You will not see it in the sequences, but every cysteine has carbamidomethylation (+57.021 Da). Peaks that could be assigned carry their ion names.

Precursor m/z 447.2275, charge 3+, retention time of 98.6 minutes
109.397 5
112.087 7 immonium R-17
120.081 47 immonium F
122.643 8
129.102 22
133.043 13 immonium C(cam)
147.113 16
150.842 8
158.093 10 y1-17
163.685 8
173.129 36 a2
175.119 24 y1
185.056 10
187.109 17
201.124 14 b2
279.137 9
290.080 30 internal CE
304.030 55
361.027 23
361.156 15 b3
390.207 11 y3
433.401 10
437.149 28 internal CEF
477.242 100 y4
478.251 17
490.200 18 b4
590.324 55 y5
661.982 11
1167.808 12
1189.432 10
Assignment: SICEFILSNTR
P(correct): 0.99
Elemental formula: C57H94N16O19S
Precursor mass error: +0.4 ppm
Explained intensity: 63%
Backbone bonds with an ion: 7 of 10
Precursor neutral mass: 1338.661 Da
Stretches of unproven order: S1-I2, F5-I6, N9-T10

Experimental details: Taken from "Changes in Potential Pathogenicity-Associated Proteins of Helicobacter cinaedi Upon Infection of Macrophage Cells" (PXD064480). The analysed material came from Helicobacter cinaedi CCUG 18818 = ATCC BAA-847. Sample conditions: strain: ATCC BAA-847. Digest: trypsin. For these measurements the instrument was Q Exactive HF.